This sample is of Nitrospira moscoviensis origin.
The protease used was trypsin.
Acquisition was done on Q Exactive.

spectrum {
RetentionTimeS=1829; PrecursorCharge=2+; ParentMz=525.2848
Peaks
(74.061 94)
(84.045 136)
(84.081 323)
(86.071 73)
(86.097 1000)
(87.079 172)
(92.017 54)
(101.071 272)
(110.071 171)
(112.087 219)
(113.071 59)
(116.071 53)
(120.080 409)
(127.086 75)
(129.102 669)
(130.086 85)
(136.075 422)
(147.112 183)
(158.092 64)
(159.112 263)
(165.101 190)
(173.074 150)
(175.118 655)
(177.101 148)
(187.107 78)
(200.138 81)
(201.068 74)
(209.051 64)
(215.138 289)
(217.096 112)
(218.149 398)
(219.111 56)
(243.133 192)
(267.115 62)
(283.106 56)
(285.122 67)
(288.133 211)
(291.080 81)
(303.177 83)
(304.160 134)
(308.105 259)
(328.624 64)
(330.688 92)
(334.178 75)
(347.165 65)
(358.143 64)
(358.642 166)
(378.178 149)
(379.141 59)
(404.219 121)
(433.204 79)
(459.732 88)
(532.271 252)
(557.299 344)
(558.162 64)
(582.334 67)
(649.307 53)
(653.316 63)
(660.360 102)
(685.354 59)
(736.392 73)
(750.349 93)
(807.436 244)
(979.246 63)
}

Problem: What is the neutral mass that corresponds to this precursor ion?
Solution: Result 1048.555 Da; calc: (m/z − 1.00728) × 2.

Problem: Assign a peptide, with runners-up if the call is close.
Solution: LEFKVEER
ID confidence: very high, 99%
Other candidates: none close

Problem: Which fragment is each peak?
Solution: 175.118 y1, 304.160 y2, 433.204 y3, 532.271 y4, 660.360 y5, 330.688 y5 2+, 807.436 y6, 404.219 y6 2+, 243.133 b2, 158.092 y1-NH3, 459.732 y7-H2O 2+, 215.138 a2, 84.045 Imm-E-H2O, 84.081 Imm-K-NH3, 86.097 Imm-L/I, 112.087 Imm-R-NH3, 120.080 Imm-F

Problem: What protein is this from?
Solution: Putative dihem cytochrome c (NITMOv2_0741, A0A0K2G990), residues 138 to 145.